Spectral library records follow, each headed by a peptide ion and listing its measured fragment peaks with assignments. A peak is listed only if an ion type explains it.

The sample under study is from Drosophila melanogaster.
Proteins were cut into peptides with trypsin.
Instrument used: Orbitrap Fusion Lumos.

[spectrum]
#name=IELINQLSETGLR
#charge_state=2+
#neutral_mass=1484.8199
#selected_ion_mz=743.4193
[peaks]
175.121/31 "y1"
215.142/92 "a2"
243.136/270 "b2"
345.230/54 "y3"
356.221/257 "b3"
446.271/49 "y4"
575.318/55 "y5"
662.355/222 "y6"
775.434/284 "y7"
903.499/179 "y8"
1017.540/1000 "y9"
1130.629/397 "y10"
1243.703/147 "y11"
P(correct): 99%

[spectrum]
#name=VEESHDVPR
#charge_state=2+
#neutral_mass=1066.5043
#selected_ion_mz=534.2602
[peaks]
110.071/19 "H immonium"
157.108/19 "y1-H2O"
158.093/16 "y1-NH3"
175.118/156 "y1"
201.122/65 "a2"
254.163/26 "y2-H2O"
255.144/1000 "y2-NH3"
272.171/511 "y2"
371.238/40 "y3"
484.728/26 "y8++"
710.358/37 "y6"
839.402/62 "y7"
P(correct): 99%